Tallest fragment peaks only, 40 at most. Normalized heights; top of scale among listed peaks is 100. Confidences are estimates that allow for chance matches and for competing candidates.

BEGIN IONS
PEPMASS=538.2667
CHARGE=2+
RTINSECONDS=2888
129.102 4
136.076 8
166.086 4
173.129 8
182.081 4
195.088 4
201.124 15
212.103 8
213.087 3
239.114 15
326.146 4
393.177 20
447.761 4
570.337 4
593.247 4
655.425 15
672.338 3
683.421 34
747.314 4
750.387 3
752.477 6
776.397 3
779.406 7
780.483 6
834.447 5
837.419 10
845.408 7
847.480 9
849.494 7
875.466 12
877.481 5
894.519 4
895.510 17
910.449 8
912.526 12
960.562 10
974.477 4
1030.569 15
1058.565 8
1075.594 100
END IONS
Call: THSPKEVMF (99%)
Modifications: none
Precursor error: +1.9 ppm
Matched intensity: 15%
Bond coverage: 6 of 8
Labelled peaks: y1+ 166.086, b4++ 212.103, b2+ 239.114, b3+ 326.146, y6+ 750.387, b7+ 779.406, y7+ 837.419, b8+ 910.449, y8+ 974.477

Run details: The biological source of the sample is Homo sapiens. Conditions of this sample: material: primary tumor tissue (colon); clinical group: colorectal adenocarcinoma; extract: HLA class I peptides (W6/32 immunoprecipitation). No protease step here; the peptides were measured undigested. Instrument: Orbitrap Ascend.